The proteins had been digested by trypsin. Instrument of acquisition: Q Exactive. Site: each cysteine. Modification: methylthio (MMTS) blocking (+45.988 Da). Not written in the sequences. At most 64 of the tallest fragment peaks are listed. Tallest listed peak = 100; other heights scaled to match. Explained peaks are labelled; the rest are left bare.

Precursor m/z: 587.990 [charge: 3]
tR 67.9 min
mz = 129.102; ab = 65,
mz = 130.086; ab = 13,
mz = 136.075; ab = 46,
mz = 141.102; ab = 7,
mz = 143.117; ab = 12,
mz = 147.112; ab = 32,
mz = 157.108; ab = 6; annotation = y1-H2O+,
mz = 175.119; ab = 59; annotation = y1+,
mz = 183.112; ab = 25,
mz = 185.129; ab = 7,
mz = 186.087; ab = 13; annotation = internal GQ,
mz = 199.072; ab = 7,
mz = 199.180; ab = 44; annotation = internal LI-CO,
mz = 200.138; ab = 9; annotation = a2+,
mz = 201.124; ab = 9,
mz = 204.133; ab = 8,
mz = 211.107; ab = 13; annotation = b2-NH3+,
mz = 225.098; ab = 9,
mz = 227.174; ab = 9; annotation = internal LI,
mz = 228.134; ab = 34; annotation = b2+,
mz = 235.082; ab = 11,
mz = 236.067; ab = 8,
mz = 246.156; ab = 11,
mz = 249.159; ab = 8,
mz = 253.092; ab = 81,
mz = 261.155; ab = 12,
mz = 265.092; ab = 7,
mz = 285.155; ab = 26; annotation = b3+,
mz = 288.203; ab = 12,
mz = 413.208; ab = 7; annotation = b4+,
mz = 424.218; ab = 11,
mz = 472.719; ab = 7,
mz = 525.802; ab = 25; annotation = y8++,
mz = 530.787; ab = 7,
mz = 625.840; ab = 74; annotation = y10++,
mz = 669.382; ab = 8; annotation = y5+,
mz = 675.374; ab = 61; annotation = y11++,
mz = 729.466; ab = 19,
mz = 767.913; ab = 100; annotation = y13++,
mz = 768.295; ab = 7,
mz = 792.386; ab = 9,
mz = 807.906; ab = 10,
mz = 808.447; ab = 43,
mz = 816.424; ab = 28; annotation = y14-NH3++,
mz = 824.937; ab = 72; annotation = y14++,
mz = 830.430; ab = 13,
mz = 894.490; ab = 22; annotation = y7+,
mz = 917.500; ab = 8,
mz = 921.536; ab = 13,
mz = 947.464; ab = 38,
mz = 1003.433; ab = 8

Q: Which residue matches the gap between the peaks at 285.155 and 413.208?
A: Taking the difference yields 128.053, in agreement with glutamine (Q), residue mass 128.059.

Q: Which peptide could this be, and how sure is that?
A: INGQVAERPQHLIMR, probability 0.99

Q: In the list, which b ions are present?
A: b2, b3 and b4.